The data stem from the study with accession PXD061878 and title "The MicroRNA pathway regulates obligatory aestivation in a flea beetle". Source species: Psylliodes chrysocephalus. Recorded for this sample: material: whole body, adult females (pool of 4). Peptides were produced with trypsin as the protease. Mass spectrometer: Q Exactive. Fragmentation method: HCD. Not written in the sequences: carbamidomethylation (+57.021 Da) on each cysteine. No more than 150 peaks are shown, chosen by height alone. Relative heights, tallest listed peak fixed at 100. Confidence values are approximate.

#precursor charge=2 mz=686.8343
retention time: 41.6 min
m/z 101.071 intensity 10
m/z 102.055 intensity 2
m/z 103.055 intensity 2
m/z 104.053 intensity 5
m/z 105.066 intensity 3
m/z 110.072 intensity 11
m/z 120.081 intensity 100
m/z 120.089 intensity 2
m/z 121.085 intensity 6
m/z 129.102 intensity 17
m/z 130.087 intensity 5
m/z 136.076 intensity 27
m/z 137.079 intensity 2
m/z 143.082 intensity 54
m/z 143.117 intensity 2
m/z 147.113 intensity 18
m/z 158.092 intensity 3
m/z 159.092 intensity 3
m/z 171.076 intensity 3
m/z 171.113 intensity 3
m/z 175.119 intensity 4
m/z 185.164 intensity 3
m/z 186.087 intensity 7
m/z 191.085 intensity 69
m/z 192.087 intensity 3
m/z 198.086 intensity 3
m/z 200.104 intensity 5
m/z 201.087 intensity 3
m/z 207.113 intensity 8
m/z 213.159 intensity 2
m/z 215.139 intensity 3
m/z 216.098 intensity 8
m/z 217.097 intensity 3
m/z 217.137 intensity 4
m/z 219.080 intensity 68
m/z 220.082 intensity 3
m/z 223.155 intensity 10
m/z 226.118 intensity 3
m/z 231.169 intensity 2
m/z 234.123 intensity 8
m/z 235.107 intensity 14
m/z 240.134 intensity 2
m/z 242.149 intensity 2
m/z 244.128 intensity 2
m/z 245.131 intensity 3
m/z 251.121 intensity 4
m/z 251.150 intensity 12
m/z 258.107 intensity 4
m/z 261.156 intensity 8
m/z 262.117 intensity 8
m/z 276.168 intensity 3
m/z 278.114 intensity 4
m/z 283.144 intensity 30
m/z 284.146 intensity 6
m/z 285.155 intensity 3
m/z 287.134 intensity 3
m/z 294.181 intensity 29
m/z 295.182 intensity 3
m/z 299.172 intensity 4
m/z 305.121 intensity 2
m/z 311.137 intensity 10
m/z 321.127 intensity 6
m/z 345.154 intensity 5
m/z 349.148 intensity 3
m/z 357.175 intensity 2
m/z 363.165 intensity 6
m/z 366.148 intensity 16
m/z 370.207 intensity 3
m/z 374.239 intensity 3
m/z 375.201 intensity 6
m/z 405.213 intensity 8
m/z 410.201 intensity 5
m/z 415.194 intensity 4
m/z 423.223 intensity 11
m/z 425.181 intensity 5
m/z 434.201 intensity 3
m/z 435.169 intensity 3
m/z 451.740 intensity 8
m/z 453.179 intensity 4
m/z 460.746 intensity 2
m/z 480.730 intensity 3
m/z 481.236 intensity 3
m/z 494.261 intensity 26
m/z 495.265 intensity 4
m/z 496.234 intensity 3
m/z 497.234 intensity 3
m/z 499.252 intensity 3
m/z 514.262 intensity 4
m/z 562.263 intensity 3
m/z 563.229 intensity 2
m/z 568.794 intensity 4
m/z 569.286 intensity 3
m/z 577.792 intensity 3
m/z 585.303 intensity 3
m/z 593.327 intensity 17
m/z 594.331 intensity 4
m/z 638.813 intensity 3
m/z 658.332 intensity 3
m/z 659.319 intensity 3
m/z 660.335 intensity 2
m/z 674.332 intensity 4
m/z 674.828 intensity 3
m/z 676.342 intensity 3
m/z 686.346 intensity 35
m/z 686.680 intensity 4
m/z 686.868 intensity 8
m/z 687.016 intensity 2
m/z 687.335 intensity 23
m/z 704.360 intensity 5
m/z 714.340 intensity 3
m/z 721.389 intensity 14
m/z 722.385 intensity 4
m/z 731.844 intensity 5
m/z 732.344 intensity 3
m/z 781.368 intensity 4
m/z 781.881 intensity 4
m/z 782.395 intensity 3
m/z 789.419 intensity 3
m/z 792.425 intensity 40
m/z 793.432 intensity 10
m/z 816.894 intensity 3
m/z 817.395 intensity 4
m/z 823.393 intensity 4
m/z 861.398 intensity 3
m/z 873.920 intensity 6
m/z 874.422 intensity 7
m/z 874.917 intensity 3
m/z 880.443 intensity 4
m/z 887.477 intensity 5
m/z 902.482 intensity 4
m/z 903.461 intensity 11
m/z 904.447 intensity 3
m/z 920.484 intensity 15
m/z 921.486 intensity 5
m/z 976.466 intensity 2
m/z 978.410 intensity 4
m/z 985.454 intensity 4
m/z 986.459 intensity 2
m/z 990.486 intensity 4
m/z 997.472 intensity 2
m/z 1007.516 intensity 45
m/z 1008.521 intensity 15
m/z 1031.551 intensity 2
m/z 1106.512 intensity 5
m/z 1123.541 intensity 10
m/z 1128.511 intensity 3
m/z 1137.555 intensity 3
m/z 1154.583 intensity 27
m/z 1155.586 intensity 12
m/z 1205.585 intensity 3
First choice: SMFSQAQVAEFK [99%]
Formula: C61H93N15O19S; Precursor mass error: +3.5 ppm; Matched intensity: 59%; Cleavages seen: 10 of 11; Source protein: EF-hand domain-containing protein (PSYICH_LOCUS14767, A0A9P0D530); Taxon: Psylliodes chrysocephalus
Peak identities:
* 101.071 = Imm-Q
* 102.055 = Imm-E
* 104.053 = Imm-M
* 120.081 = Imm-F
* 121.085 = Imm-F isotope
* 129.102 = y1-H2O
* 130.087 = y1-NH3
* 143.117 = int. VA-CO
* 147.113 = y1
* 171.113 = int. VA
* 191.085 = a2
* 192.087 = a2 isotope
* 198.086 = int. SQ-H2O
* 200.104 = int. QA
* 201.087 = int. AE
* 207.113 = int. FS-CO
* 216.098 = int. SQ
* 217.097 = int. FS-H2O
* 219.080 = b2
* 220.082 = b2 isotope
* 235.107 = int. FS
* 276.168 = y2-H2O
* 287.134 = int. SQA
* 294.181 = y2
* 295.182 = y2 isotope
* 299.172 = int. AQV
* 345.154 = int. FSQ-H2O
* 363.165 = int. FSQ
* 366.148 = b3
* 370.207 = int. AQVA
* 405.213 = y3-H2O
* 415.194 = int. SQAQ
* 423.223 = y3
* 434.201 = int. FSQA
* 435.169 = b4-H2O
* 451.740 = y8-H2O^2
* 453.179 = b4
* 460.746 = y8^2
* 494.261 = y4
* 495.265 = y4 isotope
* 563.229 = b5-H2O
* 568.794 = y10-H2O^2
* 569.286 = y10-NH3^2
* 577.792 = y10^2
* 593.327 = y5
* 594.331 = y5 isotope
* 704.360 = y6-NH3
* 721.389 = y6
* 792.425 = y7
* 793.432 = y7 isotope
* 861.398 = b8-H2O
* 903.461 = y8-NH3
* 920.484 = y8
* 921.486 = y8 isotope
* 990.486 = y9-NH3
* 1007.516 = y9
* 1008.521 = y9 isotope
* 1137.555 = y10-NH3
* 1154.583 = y10
* 1155.586 = y10 isotope